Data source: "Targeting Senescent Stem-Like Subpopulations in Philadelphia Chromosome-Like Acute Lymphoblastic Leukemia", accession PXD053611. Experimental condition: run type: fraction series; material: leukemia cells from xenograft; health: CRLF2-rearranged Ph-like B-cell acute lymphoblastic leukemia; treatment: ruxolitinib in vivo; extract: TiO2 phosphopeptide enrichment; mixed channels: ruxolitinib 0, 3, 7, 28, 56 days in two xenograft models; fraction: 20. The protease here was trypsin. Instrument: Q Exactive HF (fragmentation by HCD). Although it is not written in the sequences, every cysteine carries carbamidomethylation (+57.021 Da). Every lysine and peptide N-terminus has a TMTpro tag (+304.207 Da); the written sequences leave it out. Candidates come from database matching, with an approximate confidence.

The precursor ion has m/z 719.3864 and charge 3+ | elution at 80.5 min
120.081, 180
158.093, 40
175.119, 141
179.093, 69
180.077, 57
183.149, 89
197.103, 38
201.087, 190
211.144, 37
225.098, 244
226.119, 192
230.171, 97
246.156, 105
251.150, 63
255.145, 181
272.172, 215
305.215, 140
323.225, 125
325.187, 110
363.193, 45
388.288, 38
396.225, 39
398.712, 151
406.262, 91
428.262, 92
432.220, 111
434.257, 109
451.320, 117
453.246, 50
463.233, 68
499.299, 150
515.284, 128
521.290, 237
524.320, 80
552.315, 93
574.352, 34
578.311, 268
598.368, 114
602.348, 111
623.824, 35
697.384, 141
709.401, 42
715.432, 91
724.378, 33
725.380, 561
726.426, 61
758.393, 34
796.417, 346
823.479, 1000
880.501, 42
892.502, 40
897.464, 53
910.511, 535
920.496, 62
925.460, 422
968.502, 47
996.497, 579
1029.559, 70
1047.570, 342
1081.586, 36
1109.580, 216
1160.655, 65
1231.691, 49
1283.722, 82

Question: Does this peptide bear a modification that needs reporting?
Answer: No, none to report.

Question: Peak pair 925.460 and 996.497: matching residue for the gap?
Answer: The distance between the peaks is 71.037, which fits the residue mass of alanine (A), 71.037.

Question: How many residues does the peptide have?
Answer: The peptide is 18 residues long.

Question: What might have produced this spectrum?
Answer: TDGFAEAIHSPQVAGVPR
Probability correct: 0.99
Lower-ranked matches: none close

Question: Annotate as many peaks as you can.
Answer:
175.119: y1
272.172: y2
428.262: y4
499.299: y5
598.368: y6
726.426: y7
823.479: y8
910.511: y9
1047.570: y10
1160.655: y11
1231.691: y12
406.262: b1
521.290: b2
578.311: b3
725.380: b4
796.417: b5
925.460: b6
996.497: b7
1109.580: b8
623.824: b9 2+
158.093: y1-NH3
255.145: y2-NH3
709.401: y7-NH3
892.502: y9-H2O
1029.559: y10-H2O
515.284: y10-H2O 2+
697.384: a4
897.464: a6
968.502: a7
1081.586: a8
197.103: internal HS-CO
201.087: internal AE
225.098: internal HS
226.119: internal PQ
251.150: internal IH
325.187: internal PQV
396.225: internal PQVA
453.246: internal PQVAG
552.315: internal PQVAGV
120.081: imm(F)
305.215: whole tag

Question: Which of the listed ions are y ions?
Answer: y1, y2, y4, y5, y6, y7, y8, y9, y10, y11 and y12.

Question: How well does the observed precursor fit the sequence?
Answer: By calculation the m/z is 719.3855, which means an error of +1.3 ppm.

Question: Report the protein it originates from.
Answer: Nucleoprotein TPR (Tpr, F6ZDS4), residues 2214 to 2231.

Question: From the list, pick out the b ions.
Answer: b1, b2, b3, b4, b5, b6, b7, b8 and b9.